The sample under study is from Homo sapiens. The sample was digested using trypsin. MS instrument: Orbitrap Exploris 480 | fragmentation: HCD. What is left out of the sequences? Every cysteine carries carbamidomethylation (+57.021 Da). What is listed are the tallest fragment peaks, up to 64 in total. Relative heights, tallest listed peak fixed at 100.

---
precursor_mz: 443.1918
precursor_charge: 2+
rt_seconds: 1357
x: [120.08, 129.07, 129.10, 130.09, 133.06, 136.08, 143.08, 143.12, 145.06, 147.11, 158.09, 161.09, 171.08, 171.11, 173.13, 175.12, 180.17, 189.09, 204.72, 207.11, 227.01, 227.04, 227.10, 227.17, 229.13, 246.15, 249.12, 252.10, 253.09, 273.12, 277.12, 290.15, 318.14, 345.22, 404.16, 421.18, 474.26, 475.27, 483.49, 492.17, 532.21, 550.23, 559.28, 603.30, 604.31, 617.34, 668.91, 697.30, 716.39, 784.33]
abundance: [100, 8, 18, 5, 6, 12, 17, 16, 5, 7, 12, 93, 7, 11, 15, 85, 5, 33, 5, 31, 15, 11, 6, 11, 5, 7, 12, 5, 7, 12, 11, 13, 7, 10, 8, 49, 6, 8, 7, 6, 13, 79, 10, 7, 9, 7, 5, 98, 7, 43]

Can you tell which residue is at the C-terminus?
R (arginine).

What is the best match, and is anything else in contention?
  TSFEMDR [0.99]

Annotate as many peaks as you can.
120.08 is immonium F, 697.30 is y(5)+, 161.09 is a(2)+, 175.12 is y(1)+, 550.23 is y(4)+, 421.18 is y(3)+, 784.33 is y(6)+, 189.09 is b(2)+, 290.15 is y(2)+, 532.21 is y(4)-H2O+, 158.09 is y(1)-NH3+, 249.12 is internal FE-CO, 273.12 is y(2)-NH3+, 277.12 is internal FE, 404.16 is y(3)-NH3+, 171.08 is b(2)-H2O+, 318.14 is b(3)-H2O+

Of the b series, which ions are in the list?
b2.

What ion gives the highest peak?
The m/z 120.08 peak is immonium F, meaning the immonium ion of phenylalanine.

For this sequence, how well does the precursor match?
Taking 443.1922 as the calculated m/z, the error equals -0.9 ppm.